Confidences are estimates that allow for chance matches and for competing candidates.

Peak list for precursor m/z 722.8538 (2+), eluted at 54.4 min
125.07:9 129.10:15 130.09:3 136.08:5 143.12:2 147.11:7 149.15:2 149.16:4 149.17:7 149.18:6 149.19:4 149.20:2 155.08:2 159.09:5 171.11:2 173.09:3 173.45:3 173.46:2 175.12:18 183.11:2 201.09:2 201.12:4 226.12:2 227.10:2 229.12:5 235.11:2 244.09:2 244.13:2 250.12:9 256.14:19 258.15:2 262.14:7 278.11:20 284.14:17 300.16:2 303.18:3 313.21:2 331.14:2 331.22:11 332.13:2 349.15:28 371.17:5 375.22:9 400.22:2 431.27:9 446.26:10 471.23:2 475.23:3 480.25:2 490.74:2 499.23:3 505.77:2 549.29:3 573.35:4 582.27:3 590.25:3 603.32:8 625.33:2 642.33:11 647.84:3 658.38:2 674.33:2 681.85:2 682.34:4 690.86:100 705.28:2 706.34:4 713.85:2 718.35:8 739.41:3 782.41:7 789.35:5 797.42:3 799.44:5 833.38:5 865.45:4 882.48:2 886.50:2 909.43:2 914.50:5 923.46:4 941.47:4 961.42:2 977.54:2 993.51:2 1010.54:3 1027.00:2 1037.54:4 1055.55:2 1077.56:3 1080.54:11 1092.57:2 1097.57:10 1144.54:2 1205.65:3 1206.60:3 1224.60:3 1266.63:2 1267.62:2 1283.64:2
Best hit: PWSGAM(ox)PEIERR (prob. 0.99)
PTMs: oxidation on M6 | Monoisotopic mass: 1443.6929 Da | Explained intensity: 42% | Backbone bonds with an ion: 8 of 11 | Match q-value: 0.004 | Protein match: R-phenyllactate dehydratase, medium subunit (fldB, D5RC20) | Taxon: Fusobacterium nucleatum | Measured neutral mass: 1443.693 Da | Order not fixed by the main ion series: G4-A5, P7-E8, I9-E10
Interpreted peaks: precursor-64(2+) (690.86) | a2 (256.14) | y1 (175.12) | b2 (284.14) | y11-64(2+) (642.33) | y2 (331.22) | y10-64 (1097.57) | y6-17 (782.41) | y6 (799.44) | b3 (371.17) | immonium W (159.09) | y4 (573.35) | b5 (499.23) | b6-64 (582.27) | y9-64 (1010.54) | y11(2+) (674.33) | y6(2+) (400.22) | y7-64 (882.48) | precursor-18(2+) (713.85) | y10-17 (1144.54) | y2-18 (313.21) | y11-64 (1283.64) | a5 (471.23)

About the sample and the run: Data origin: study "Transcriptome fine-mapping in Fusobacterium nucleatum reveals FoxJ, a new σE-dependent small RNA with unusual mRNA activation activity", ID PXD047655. Biological source: Fusobacterium nucleatum subsp. nucleatum ATCC 23726. Recorded for this sample: strain: ATCC 23726; material: cells; genome: NZ_CP028109.1. The protein sample was treated with trypsin for digestion. Mass spectrometer Orbitrap Fusion, fragmentation HCD.